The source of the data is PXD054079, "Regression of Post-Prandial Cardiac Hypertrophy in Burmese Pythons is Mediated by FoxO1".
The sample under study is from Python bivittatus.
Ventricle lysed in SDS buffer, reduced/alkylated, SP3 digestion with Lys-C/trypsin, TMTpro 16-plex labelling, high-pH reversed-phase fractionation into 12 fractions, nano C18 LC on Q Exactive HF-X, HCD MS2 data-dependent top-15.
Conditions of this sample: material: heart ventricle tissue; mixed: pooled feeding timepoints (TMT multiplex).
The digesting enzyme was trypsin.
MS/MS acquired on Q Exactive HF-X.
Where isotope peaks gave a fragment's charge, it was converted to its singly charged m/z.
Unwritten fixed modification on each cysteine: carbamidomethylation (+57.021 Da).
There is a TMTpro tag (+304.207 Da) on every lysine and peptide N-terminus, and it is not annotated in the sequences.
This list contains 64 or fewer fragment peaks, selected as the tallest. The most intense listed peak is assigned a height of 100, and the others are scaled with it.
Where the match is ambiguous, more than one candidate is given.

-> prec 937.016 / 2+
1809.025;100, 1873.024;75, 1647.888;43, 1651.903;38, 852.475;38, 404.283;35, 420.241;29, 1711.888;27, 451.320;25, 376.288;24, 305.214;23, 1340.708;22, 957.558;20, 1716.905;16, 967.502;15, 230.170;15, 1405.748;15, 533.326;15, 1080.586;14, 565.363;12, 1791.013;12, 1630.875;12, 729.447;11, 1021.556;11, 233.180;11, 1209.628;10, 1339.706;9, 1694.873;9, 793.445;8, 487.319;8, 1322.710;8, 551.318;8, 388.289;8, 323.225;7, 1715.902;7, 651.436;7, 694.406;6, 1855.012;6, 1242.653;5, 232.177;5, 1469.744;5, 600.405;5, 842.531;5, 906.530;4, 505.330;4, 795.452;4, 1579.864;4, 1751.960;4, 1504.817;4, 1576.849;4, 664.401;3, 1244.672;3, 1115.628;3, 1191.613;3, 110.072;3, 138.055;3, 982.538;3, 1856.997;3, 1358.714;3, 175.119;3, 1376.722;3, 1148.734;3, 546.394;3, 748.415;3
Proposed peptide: VM[Oxidation]IELDGTENK (0.99)
Modified residues: oxidation on M2
Elemental formula: C68[13C]14H139N15[15N]4O27S
Calculated mass: 1872.0160 Da
Cleavages seen: 10 of 10
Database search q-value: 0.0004
Taxon: Python bivittatus
Matched peaks: intact tag 305.214, a1 376.288, b1 404.283, y1 451.320, b2-CH4SO 487.319, b2 551.318, y2 565.363, b3-CH4SO 600.405, b3 664.401, y3 694.406, b4-CH4SO 729.447, b4 793.445, y4 795.452, b5-CH4SO 842.531, y5 852.475, b5 906.530, b6-CH4SO 957.558, y6 967.502, b6 1021.556, y7 1080.586, b8-CH4SO 1115.628, y8-H2O 1191.613, y8 1209.628, b9-CH4SO 1244.672, y9 1322.710, b10-CH4SO 1358.714, y10-CH4SO 1405.748, y10 1469.744, precursor 1873.024